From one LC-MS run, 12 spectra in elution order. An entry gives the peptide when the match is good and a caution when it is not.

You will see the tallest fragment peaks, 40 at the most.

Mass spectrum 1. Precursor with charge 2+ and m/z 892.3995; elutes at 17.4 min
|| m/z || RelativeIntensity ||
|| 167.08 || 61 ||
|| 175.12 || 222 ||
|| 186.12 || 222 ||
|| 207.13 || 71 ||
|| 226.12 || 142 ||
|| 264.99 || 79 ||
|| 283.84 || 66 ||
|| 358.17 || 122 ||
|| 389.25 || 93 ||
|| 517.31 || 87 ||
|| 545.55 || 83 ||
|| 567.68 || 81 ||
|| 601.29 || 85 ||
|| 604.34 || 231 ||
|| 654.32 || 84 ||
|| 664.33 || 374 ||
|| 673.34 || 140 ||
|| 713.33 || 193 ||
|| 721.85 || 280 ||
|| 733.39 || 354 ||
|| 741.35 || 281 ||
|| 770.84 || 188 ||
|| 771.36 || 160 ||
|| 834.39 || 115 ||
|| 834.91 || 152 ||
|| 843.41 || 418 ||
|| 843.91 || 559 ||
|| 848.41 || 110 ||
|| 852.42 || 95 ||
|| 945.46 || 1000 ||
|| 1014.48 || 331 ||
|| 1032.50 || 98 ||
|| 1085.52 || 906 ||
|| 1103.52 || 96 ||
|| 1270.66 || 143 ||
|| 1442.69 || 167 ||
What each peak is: 175.12 = y(1), 186.12 = int GK, 226.12 = b(3)-H3PO4, 358.17 = int N(deam)GGK, 389.25 = y(3), 517.31 = y(4), 604.34 = y(5), 654.32 = b(8)-H3PO4, 664.33 = y(13)-H2O 2+, 673.34 = y(13) 2+, 721.85 = y(14)-H2O 2+, 733.39 = y(6), 741.35 = b(9)-H3PO4, 843.41 = precursor-H3PO4 2+, 843.91 = precursor-H3PO4 2+ 13C, 848.41 = y(7), 945.46 = y(8), 1014.48 = y(9)-H2O, 1032.50 = y(9), 1085.52 = y(10)-H2O, 1103.52 = y(10), 1270.66 = y(12)-H2O, 1442.69 = y(14)-H2O
Sequence: GS(ph)VN(deam)GGKASPDESQTLR, 55%; else GSVNGGKAS(ph)PDESQTLR at M+1, 35%

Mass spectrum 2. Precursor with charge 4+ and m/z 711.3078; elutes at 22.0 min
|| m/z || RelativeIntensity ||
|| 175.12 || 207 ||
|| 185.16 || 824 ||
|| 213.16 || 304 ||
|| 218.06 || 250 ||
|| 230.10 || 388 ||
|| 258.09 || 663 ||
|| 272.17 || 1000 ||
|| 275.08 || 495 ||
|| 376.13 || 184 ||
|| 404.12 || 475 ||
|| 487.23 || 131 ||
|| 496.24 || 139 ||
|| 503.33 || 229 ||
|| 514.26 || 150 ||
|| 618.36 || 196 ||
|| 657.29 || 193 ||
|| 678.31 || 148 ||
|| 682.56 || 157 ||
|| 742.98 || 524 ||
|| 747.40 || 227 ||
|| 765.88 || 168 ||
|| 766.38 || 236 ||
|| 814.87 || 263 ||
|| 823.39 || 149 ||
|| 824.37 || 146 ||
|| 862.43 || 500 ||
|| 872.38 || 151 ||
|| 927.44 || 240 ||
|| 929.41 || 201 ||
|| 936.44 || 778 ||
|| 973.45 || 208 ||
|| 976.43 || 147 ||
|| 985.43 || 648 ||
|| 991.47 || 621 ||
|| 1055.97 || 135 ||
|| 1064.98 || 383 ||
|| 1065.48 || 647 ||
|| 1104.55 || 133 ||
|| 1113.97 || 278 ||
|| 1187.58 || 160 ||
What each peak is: 175.12 = y(1), 185.16 = a(2), 213.16 = b(2), 218.06 = int C(cam)G, 230.10 = int PC(cam)-CO, 258.09 = int PC(cam), 272.17 = y(2), 275.08 = int C(cam)GG, 404.12 = int C(cam)GGE, 487.23 = b(5), 657.29 = y(18) 3+, 742.98 = y(20) 3+, 765.88 = y(15)-H3PO4 2+, 766.38 = y(15)-H3PO4 2+ 13C, 814.87 = y(15) 2+, 823.39 = y(16)-H3PO4 2+, 872.38 = y(16) 2+, 936.44 = y(18)-H3PO4 2+, 976.43 = y(18)-H2O 2+, 985.43 = y(18) 2+, 1064.98 = y(20)-H3PO4 2+, 1065.48 = y(20)-H3PO4 2+ 13C, 1113.97 = y(20) 2+
Sequence: VLC(cam)GGEPC(cam)PEN(deam)GRS(ph)PGSVSTHHSSPR, 80%

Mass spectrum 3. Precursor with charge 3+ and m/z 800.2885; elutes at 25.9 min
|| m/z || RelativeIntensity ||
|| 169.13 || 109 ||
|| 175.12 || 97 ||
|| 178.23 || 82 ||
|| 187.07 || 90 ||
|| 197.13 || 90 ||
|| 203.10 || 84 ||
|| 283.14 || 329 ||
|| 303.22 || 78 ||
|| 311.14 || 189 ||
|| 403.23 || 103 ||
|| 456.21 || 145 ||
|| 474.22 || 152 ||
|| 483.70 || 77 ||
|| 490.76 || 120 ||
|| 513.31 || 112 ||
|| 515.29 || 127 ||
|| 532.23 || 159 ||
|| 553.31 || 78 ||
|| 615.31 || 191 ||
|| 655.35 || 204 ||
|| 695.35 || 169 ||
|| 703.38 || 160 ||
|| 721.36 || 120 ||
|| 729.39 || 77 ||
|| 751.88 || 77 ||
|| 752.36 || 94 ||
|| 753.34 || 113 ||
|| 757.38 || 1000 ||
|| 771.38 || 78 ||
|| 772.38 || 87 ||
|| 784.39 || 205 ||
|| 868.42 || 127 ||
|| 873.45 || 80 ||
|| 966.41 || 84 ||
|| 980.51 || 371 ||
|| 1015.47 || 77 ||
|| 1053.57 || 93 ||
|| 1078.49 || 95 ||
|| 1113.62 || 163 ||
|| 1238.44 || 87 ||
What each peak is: 175.12 = y(1), 403.23 = y(3), 483.70 = y(8) 2+, 532.23 = y(9) 2+, 615.31 = y(5), 771.38 = y(7)-H3PO4, 868.42 = y(8)-H3PO4, 1238.44 = b(11)-H3PO4
Sequence: T(ph)EARSS(ph)DEENGPPSS(ph)PDLDR, 30%; else T(ph)EARS(ph)SDEENGPPSS(ph)PDLDR, 25%; else TEARS(ph)S(ph)DEENGPPSS(ph)PDLDR, 20%; else T(ph)EARSS(ph)DEENGPPS(ph)SPDLDR, 5%

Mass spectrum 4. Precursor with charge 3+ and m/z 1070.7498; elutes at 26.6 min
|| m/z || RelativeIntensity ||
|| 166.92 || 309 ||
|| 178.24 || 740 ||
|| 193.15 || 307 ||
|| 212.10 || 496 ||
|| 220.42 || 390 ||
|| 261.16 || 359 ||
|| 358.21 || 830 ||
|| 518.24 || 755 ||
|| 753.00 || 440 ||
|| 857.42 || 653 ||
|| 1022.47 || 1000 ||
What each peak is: none
Sequence: unknown

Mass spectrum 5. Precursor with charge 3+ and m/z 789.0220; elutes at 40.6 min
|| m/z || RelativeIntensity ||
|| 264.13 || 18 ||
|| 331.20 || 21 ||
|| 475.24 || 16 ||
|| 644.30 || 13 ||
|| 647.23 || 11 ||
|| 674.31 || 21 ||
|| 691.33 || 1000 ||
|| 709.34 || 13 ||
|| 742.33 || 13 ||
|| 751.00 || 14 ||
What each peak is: none
Sequence: no reliable match

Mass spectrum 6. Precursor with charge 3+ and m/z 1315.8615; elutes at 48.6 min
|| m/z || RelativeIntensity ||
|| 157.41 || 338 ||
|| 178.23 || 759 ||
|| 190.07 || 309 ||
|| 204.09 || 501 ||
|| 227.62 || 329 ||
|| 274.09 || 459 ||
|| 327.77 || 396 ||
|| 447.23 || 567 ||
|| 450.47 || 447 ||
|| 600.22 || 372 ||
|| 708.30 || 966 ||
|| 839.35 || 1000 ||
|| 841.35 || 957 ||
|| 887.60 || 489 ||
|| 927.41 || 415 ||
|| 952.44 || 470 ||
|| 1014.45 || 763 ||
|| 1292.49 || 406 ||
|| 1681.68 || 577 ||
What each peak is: 447.23 = y(4), 708.30 = y(6), 839.35 = y(7), 841.35 = y(15) 2+, 952.44 = y(8), 1014.45 = b(11), 1681.68 = y(15)
Sequence: SPPASAGSTEEPTGSGEAADAS(ph)PEPSADEDDLMTC(cam)SNAR at M+1, 40%; else SPPASAGSTEEPTGS(ph)GEAADASPEPSADEDDLMTC(cam)SNAR at M+1, 10%; else SPPASAGSTEEPT(ph)GSGEAADASPEPSADEDDLMTC(cam)SNAR at M+1, 5%

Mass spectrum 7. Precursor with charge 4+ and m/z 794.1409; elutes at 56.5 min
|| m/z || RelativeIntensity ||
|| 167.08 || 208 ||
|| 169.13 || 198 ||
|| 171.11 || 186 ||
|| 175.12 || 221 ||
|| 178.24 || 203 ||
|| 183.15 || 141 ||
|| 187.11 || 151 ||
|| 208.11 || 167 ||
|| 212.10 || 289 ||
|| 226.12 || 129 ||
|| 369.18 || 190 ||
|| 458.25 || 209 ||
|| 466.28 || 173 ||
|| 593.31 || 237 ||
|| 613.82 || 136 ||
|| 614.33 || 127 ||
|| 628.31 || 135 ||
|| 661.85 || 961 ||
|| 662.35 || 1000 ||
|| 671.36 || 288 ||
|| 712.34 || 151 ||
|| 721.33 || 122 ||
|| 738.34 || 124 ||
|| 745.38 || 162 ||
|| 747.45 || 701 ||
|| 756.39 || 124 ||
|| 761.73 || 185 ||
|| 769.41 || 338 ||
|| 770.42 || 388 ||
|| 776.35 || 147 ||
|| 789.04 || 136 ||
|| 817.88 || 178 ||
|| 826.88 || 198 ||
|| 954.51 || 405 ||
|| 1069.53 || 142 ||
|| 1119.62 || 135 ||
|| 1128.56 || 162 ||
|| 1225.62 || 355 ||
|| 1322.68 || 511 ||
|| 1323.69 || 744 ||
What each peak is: 175.12 = y(1), 226.12 = int PAG, 369.18 = int PPSS, 458.25 = y(3), 593.31 = b(6), 614.33 = y(5), 661.85 = y(13) 2+, 662.35 = y(13) 2+ 13C, 671.36 = y(6), 770.42 = y(7), 817.88 = b(16)-NH3 2+, 954.51 = y(9), 1128.56 = y(11), 1225.62 = y(12), 1322.68 = y(13), 1323.69 = y(13) 13C
Sequence: GTPVHTPKES(ph)PAGTPNPTPPSSPSVGGVPWR at M+2, 50%; else GTPVHTPKESPAGT(ph)PNPTPPSSPSVGGVPWR at M+2, 20%; else GTPVHT(ph)PKESPAGTPNPTPPSSPSVGGVPWR at M+2, 5%; else GT(ph)PVHTPKESPAGTPNPTPPSSPSVGGVPWR at M+2, 5%

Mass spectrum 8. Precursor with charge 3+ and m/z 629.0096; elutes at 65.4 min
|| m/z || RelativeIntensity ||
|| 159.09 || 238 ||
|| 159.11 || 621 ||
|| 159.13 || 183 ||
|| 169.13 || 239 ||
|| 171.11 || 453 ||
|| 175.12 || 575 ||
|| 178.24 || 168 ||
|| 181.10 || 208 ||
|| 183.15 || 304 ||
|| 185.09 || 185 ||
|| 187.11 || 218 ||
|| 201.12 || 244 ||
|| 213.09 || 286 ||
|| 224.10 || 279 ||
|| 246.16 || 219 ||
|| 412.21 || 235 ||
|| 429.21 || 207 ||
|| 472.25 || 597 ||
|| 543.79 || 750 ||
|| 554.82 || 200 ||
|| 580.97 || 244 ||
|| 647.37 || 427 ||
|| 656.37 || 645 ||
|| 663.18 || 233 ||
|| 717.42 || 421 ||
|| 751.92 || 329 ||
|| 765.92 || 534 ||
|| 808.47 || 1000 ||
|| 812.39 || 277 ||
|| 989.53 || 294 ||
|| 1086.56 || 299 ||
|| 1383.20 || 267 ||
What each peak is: 171.11 = b(2), 175.12 = y(1), 246.16 = y(2), 472.25 = y(4), 656.37 = y(6), 717.42 = y(13) 2+, 751.92 = y(14)-H3PO4 2+, 808.47 = y(15)-H3PO4 2+
Sequence: AVLS(ph)PIRSQPVALPEAR at M+1, 90%

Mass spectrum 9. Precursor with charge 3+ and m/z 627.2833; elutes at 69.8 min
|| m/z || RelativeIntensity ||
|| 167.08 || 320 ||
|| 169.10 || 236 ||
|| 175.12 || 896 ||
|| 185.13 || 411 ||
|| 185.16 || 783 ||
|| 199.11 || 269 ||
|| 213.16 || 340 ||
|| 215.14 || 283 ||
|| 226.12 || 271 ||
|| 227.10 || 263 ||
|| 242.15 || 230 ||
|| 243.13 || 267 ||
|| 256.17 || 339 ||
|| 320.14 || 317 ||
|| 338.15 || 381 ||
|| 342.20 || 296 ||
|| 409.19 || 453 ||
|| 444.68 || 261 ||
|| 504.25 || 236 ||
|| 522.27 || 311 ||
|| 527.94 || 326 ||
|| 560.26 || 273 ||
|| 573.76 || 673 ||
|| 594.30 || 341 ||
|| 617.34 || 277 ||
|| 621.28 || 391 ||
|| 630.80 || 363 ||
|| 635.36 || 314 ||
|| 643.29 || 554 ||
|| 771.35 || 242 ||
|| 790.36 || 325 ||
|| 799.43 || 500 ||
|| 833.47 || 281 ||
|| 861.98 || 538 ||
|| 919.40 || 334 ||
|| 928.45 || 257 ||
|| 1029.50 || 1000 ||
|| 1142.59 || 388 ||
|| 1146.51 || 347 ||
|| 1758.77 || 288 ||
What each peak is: 175.12 = y(1), 185.13 = int AI, 320.14 = b(3)-H2O, 338.15 = b(3), 409.19 = b(4), 444.68 = y(6) 2+, 504.25 = b(5)-H2O, 522.27 = b(5), 573.76 = y(9)-H3PO4 2+, 594.30 = precursor-H3PO4 3+, 617.34 = b(6)-H2O, 621.28 = precursor-NH3 3+, 635.36 = b(6), 643.29 = y(5)-H3PO4, 771.35 = y(12) 2+, 790.36 = y(6)-H3PO4, 1146.51 = y(9)-H3PO4
Sequence: EAHAILPMQFHS(ph)FDR at M+1, 99%

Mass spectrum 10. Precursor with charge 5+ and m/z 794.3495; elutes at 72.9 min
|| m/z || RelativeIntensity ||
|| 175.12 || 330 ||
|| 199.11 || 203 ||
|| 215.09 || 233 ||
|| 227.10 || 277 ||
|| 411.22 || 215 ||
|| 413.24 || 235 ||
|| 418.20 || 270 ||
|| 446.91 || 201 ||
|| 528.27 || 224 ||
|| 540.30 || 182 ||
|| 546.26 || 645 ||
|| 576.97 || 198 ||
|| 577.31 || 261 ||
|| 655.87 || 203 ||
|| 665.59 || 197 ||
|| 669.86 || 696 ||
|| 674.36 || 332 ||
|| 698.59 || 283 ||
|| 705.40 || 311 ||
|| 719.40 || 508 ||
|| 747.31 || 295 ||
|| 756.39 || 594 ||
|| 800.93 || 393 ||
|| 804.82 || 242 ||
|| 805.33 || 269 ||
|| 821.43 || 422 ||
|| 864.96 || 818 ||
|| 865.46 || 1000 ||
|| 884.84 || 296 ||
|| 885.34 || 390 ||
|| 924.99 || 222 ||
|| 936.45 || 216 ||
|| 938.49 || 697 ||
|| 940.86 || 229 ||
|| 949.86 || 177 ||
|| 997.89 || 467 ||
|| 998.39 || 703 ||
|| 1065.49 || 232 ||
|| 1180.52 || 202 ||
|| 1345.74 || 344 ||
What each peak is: 175.12 = y(1), 998.39 = y(15) 2+, 1180.52 = y(9)
Sequence: VSTAGSEGDRPEQPFIVLSQEEY(ph)GEHHSSIM(ox)HC(cam)R at M+2, 10%; else VS(ph)TAGSEGDRPEQPFIVLSQEEYGEHHSSIM(ox)HC(cam)R at M+2, 10%; else VSTAGS(ph)EGDRPEQPFIVLSQEEYGEHHSSIM(ox)HC(cam)R at M+2, 5%; else VST(ph)AGSEGDRPEQPFIVLSQEEYGEHHSSIM(ox)HC(cam)R at M+2, 5%

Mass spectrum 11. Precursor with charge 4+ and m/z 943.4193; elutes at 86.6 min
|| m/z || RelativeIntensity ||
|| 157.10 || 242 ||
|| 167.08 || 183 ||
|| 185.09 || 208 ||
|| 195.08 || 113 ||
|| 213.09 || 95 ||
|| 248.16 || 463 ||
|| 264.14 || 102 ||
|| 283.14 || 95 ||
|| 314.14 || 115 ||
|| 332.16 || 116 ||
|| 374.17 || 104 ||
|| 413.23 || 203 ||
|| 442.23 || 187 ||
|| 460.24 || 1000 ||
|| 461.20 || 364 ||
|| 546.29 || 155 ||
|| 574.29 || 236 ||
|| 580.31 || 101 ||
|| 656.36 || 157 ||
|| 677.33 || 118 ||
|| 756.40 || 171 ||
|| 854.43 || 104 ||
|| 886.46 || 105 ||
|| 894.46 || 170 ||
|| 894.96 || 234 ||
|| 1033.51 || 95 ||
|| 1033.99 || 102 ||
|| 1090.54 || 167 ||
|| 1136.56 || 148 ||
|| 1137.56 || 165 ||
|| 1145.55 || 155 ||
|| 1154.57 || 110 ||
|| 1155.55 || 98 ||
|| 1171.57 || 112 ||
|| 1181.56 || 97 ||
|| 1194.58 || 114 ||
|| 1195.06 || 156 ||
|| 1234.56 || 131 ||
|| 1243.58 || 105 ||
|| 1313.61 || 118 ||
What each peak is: 157.10 = a(2), 167.08 = b(2)-H2O, 185.09 = b(2), 213.09 = int PD, 248.16 = y(2), 314.14 = int PDT, 332.16 = b(3), 374.17 = int PFE, 442.23 = y(4)-H2O, 460.24 = y(4), 461.20 = b(4), 546.29 = a(5), 574.29 = b(5), 656.36 = y(6), 756.40 = b(7)-H3PO4, 854.43 = y(8)-H3PO4, 1136.56 = y(11)-H3PO4, 1137.56 = y(11)-H3PO4 13C, 1145.55 = y(22)-H3PO4 2+
Sequence: SPFEIIS(ph)PPAS(ph)PPEMTGQRVPSAPGQES(ph)PVPDTK, 70%; else SPFEIIS(ph)PPASPPEMTGQRVPS(ph)APGQES(ph)PVPDTK, 5%

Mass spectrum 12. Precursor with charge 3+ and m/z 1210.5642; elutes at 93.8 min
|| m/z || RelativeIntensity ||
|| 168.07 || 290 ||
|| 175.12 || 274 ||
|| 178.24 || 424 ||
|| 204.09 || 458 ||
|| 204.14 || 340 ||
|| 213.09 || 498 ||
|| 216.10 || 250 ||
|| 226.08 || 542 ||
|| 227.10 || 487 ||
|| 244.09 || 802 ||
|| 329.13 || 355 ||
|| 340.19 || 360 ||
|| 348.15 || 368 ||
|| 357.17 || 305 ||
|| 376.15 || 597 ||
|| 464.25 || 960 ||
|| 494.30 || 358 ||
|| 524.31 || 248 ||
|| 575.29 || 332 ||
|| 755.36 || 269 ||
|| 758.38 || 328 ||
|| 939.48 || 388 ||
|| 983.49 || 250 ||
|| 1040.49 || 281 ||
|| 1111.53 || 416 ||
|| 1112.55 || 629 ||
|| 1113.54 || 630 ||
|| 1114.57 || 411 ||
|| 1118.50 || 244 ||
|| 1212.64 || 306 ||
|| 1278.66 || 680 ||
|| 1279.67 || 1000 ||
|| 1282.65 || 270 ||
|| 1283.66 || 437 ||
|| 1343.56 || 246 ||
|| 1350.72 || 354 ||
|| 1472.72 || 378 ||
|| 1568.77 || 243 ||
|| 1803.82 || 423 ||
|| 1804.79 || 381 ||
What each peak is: 204.14 = y(2), 216.10 = a(2), 226.08 = b(2)-H2O, 244.09 = b(2), 357.17 = b(3), 464.25 = y(4), 524.31 = int PEIIA, 575.29 = y(5)-NH3, 755.36 = y(6), 939.48 = y(8), 1118.50 = y(19) 2+, 1278.66 = y(11), 1279.67 = y(11) 13C, 1803.82 = y(15)-NH3
Sequence: ENIWDGVTTKTFC(cam)GTPDY(ph)IAPEIIAYQPYGK at M+2, 60%; else ENIWDGVTTKTFC(cam)GT(ph)PDYIAPEIIAYQPYGK at M+2, 20%

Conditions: Taxon: Mus musculus. Protease used: trypsin. MS2 spectra: HCD, acquired on Orbitrap Fusion Lumos.